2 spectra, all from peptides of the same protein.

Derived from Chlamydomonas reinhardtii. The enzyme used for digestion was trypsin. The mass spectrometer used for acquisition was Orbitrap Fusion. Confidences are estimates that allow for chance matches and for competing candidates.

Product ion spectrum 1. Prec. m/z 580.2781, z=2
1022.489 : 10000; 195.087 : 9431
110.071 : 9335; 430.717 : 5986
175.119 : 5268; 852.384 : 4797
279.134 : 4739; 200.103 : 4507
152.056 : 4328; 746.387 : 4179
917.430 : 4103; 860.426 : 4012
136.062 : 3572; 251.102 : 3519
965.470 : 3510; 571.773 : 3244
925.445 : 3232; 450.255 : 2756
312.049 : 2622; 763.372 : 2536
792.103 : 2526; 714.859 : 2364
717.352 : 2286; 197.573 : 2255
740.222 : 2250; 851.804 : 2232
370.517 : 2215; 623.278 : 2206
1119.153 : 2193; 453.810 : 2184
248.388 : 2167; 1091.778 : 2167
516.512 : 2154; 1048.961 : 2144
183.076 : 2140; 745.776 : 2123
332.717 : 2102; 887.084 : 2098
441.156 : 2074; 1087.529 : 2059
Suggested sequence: HGLTQGEFDR
Estimated probability: 99%
Also possible: none found
Marked peaks:
1022.489 y(9)
195.087 b(2)
110.071 H immonium
175.119 y(1)
852.384 y(7)
965.470 y(8)
623.278 y(5)

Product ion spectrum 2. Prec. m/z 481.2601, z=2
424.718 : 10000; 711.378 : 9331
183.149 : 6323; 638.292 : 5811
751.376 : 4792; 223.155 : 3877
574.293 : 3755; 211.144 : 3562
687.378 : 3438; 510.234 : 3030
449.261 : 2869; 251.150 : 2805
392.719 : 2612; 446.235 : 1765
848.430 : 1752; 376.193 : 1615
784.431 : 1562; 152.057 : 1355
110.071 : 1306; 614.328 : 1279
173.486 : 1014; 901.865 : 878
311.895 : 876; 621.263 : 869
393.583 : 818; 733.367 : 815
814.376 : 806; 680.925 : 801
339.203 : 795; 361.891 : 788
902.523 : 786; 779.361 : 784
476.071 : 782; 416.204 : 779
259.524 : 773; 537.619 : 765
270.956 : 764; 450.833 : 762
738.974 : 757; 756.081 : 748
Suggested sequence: LPIQSM[Oxidation]TR
Estimated probability: 99%
Also possible: none found
Marked peaks:
424.718 y(7)++
183.149 a(2)
638.292 y(5)
751.376 y(6)
574.293 y(5)-CH4SO
211.144 b(2)
687.378 y(6)-CH4SO
510.234 y(4)
449.261 precursor-CH4SO++
392.719 y(7)-CH4SO++
446.235 y(4)-CH4SO
848.430 y(7)
376.193 y(6)++
784.431 y(7)-CH4SO
621.263 y(5)-NH3
733.367 y(6)-H2O
339.203 internal-PIQ
416.204 y(7)-NH3++

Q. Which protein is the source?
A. Uncharacterized protein (CHLRE_17g723250v5, A0A2K3CQG3).

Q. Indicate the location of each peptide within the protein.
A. LPIQSMTR (440-447), HGLTQGEFDR (525-534).

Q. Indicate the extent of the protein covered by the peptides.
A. They account for 18 of the protein's 1319 residues (1%).